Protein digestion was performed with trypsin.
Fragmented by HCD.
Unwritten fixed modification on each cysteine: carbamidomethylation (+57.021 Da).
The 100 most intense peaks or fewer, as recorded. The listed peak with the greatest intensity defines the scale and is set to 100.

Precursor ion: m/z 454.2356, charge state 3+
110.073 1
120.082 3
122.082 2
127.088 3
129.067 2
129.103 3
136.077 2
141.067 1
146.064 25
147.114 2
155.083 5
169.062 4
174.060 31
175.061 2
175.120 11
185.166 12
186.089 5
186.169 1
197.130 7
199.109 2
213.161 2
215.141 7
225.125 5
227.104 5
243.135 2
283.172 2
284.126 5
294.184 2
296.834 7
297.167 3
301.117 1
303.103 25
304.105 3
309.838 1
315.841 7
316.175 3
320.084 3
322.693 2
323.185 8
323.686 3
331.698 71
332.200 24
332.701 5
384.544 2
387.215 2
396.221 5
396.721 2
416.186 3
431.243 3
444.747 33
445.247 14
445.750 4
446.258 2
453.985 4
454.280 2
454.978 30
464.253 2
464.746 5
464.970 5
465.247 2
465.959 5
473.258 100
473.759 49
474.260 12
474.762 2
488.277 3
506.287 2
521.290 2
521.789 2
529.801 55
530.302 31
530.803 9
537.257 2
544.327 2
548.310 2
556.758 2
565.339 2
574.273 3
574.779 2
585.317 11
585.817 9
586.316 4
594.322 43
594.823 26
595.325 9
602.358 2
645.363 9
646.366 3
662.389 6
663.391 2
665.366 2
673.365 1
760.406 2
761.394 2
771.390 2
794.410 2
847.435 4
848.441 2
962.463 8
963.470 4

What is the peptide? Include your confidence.
(+42.01)-MELGPEPPHRR
Confidence in the match: 99%

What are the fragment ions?
  110.073 H immonium
  127.088 int(GP-CO)
  146.064 a1
  155.083 int(GP)
  174.060 b1
  175.061 b1 isotope
  175.120 y1
  199.109 int(PE-CO)
  215.141 int(EL-CO)
  225.125 int(EL-H2O)
  227.104 int(PE)
  243.135 int(EL)
  283.172 y4++
  284.126 int(GPE)
  303.103 b2
  304.105 b2 isotope
  315.841 y8+++
  316.175 y8+++ isotope
  323.185 y5-NH3++
  323.686 y5-NH3++ isotope
  331.698 y5++
  332.200 y5++ isotope
  332.701 y5++ 2nd isotope
  387.215 y6-H2O++
  396.221 y6++
  396.721 y6++ isotope
  416.186 b3
  444.747 y7++
  445.247 y7++ isotope
  445.750 y7++ 2nd isotope
  464.253 y8-H2O++
  464.746 y8-NH3++
  465.247 y8-NH3++ isotope
  473.258 y8++
  473.759 y8++ isotope
  474.260 y8++ 2nd isotope
  474.762 y8++ 3rd isotope
  488.277 int(PPHR)
  521.290 y9-NH3++
  521.789 y9-NH3++ isotope
  529.801 y9++
  530.302 y9++ isotope
  530.803 y9++ 2nd isotope
  548.310 y4-NH3
  565.339 y4
  585.317 y10-H2O++
  585.817 y10-H2O++ isotope
  586.316 y10-H2O++ 2nd isotope
  594.322 y10++
  594.823 y10++ isotope
  595.325 y10++ 2nd isotope
  645.363 y5-NH3
  646.366 y5-NH3 isotope
  662.389 y5
  663.391 y5 isotope